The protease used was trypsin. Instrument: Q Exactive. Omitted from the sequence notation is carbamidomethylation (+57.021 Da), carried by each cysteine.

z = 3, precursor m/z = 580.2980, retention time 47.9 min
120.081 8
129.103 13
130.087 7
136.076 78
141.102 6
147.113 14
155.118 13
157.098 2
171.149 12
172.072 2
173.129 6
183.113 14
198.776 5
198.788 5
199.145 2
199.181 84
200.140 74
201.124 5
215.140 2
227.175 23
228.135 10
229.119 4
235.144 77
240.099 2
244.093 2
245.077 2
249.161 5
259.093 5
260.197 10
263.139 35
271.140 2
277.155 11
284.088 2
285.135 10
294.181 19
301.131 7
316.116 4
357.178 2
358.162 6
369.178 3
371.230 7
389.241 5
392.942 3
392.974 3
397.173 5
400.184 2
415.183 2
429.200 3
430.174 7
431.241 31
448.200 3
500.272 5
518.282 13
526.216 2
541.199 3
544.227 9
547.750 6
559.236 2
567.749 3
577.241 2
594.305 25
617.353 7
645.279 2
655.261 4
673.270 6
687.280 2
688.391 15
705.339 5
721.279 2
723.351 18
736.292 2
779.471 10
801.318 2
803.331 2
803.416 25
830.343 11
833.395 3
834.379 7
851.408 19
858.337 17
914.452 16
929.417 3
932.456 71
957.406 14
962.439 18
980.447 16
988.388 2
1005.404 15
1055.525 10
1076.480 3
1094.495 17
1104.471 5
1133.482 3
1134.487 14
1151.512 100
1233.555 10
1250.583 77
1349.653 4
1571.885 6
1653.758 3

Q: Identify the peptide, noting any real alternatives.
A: LIYVVGNEQEYHFK 99%

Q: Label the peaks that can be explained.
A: immonium F 120.081, y1-18 129.103, y1-17 130.087, immonium Y 136.076, y1 147.113, internal VG 157.098, internal VV-28 171.149, internal GN 172.072, internal VV 199.145, a2 199.181, b2 227.175, internal YV-28 235.144, internal NE 244.093, internal YV 263.139, internal VGN 271.140, y2-17 277.155, internal HF 285.135, y2 294.181, internal YH 301.131, internal VGNE 400.184, internal EYH 430.174, y3 431.241, internal YHF 448.200, y8^2 547.750, y9-17^2 567.749, internal EYHF 577.241, y4 594.305, y5-18 705.339, y5 723.351, y6-18 833.395, y6-17 834.379, y6 851.408, y7-18 962.439, y7 980.447, y8-18 1076.480, y8 1094.495, y9-17 1134.487, y9 1151.512, y10-17 1233.555, y10 1250.583, y11 1349.653

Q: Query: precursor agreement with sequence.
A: m/z calculated: 580.2982. Resulting error: -0.3 ppm.

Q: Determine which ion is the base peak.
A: m/z 1151.512 is identified as y9, representing the last 9 residues (GNEQEYHFK), charge 1+.